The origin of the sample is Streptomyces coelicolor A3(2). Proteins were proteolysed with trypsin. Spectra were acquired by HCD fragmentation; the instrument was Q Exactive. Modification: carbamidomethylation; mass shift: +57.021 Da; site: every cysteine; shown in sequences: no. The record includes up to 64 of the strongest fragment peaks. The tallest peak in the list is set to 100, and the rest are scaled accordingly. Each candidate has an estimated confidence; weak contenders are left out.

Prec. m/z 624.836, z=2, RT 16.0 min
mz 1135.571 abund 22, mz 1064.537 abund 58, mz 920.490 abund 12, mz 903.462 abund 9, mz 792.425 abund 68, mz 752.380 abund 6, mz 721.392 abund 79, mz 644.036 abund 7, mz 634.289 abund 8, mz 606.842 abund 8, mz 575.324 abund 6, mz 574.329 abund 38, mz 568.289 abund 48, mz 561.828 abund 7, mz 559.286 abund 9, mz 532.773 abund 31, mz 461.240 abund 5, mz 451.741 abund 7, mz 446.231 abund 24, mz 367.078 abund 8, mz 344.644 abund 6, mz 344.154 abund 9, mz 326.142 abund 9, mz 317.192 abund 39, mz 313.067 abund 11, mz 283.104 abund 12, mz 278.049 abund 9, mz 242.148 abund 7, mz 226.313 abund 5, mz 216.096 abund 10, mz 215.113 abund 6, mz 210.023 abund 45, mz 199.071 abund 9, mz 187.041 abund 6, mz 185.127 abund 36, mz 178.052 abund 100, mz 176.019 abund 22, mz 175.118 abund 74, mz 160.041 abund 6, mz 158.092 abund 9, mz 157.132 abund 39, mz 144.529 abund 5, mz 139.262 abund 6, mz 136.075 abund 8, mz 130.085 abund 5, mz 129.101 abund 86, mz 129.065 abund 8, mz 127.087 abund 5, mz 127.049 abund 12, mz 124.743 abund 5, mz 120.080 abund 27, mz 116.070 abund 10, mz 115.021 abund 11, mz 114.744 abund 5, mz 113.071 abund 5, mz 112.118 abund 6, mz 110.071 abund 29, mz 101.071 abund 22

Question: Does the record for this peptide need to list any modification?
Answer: No reportable modification.

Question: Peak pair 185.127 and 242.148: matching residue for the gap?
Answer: Gap: 57.021 | Match: glycine (G) | Residue mass: 57.021

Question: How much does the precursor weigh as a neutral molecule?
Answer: (m/z − 1.00728) × 2 = 1247.657 Da.

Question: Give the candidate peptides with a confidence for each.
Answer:
- IAGSQAFKEAAR (0.99)

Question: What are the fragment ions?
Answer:
y1 175.118
y3 317.192
y4 446.231
y5 574.329
y6 721.392
y7 792.425
y8 920.490
y10 1064.537
y10++ 532.773
y11 1135.571
y11++ 568.289
b2 185.127
b3 242.148
y1-NH3 158.092
y8-NH3 903.462
y8-H2O++ 451.741
y11-H2O++ 559.286
a2 157.132
internal-AG 129.065
internal-SQ 216.096
internal-AGSQ 344.154
immonium Q 101.071
immonium F 120.080